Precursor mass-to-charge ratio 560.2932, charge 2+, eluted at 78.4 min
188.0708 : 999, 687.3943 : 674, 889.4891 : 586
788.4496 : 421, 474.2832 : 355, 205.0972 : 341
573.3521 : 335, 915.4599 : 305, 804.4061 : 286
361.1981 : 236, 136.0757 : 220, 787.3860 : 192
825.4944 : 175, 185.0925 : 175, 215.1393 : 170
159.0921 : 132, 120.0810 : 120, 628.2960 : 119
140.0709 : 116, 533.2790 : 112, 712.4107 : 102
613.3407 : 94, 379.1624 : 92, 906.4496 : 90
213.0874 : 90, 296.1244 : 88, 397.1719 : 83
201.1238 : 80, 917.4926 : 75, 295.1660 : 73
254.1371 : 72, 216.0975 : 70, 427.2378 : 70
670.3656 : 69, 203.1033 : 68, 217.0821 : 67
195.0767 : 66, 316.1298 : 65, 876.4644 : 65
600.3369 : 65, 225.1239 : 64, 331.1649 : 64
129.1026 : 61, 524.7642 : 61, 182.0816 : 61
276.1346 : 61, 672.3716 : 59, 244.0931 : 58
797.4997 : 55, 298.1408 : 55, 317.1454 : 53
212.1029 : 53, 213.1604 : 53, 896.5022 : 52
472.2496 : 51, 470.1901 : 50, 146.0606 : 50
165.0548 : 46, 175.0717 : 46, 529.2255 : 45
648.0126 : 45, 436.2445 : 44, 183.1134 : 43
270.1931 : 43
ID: ETTTNVLRW (0.99)
Mods: none
Elemental formula: C49H78N14O16
Calculated monoisotopic mass: 1118.5720 Da
Mass error: -0.2 ppm
Matched intensity: 40%
Bonds covered: 7 of 8
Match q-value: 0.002
Species: Homo sapiens
Measured neutral mass: 1118.572 Da
Identified fragments: 205.0972 y1; 361.1981 y2; 474.2832 y3; 573.3521 y4; 687.3943 y5; 788.4496 y6; 889.4891 y7; 670.3656 y5-NH3; 436.2445 y7-H2O²⁺; 213.0874 b2-H2O; 529.2255 b5-H2O; 628.2960 b6-H2O; 203.1033 a2; 317.1454 internal TTN; 159.0921 imm W

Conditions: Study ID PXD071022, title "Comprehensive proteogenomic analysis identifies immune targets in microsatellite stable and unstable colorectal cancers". Sample from Homo sapiens. HLA class I immunopeptidomics of primary colorectal tumours was combined with matched RNA-seq. The aim was to find tumour-associated and aberrantly expressed tumour-specific antigens, and to test whether microsatellite-stable tumours are antigen poor compared with microsatellite-unstable ones. Each tumour gave one immunoprecipitation, injected twice. Sample conditions: material: primary tumor tissue (large intestine); clinical group: colorectal adenocarcinoma; extract: HLA class I peptides (W6/32 immunoprecipitation). The peptides under study were measured in the absence of a protease digestion step. Source instrument: Orbitrap Ascend.